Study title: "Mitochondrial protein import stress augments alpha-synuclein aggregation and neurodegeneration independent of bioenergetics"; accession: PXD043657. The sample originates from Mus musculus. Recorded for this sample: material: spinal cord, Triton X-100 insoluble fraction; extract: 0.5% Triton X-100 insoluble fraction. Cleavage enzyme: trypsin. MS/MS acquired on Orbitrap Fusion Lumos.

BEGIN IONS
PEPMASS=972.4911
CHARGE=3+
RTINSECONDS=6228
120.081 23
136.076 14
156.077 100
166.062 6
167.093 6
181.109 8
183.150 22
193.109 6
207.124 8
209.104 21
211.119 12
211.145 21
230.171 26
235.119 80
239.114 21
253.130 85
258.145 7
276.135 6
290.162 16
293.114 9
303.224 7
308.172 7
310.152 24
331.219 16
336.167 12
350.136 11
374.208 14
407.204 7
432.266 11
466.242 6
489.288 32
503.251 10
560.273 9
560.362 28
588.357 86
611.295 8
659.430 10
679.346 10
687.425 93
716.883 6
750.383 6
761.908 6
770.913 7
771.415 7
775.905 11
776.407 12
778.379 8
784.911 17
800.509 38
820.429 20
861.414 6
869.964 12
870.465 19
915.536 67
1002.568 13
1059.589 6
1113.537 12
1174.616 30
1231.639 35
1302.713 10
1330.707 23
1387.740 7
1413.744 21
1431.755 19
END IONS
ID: (+229.16)-TTGVVLDSGDGVTHAVPIYEGFAM(+15.99)PH
Estimated probability: 75%
Other candidates: (+229.16)-TTGVVLDSGDGVTHAVP(+15.99)IYEGFAMPH, probability 25%
Measured neutral mass: 2914.451 Da
Matched peaks (top candidate): immonium F = 120.081 | immonium Y = 136.076 | y1 = 156.077 | internal HA-CO = 181.109 | internal PI-CO = 183.150 | internal HA = 209.104 | internal TH-CO = 211.119 | internal PI = 211.145 | intact tag = 230.171 | y2-H2O = 235.119 | internal TH = 239.114 | y2 = 253.130 | internal TGV = 258.145 | internal GFA = 276.135 | internal YE = 293.114 | a1 = 303.224 | internal HAV = 308.172 | internal THA = 310.152 | b1 = 331.219 | y3-CH4SO = 336.167 | internal YEG = 350.136 | internal PIY = 374.208 | y4-CH4SO = 407.204 | b2 = 432.266 | b3 = 489.288 | internal PIYE = 503.251 | internal PIYEG = 560.273 | a4 = 560.362 | b4 = 588.357 | y6-CH4SO = 611.295 | a5 = 659.430 | b5 = 687.425 | b14-H2O++ = 775.905 | b14-H2O++ iso1 = 776.407 | b14++ = 784.911 | b6 = 800.509 | b15++ = 820.429 | b16++ = 869.964 | b16++ iso1 = 870.465 | b7 = 915.536 | b8 = 1002.568 | b9 = 1059.589 | y10-CH4SO = 1113.537 | b10 = 1174.616 | b11 = 1231.639 | a12 = 1302.713 | b12 = 1330.707 | b13-H2O = 1413.744 | b13 = 1431.755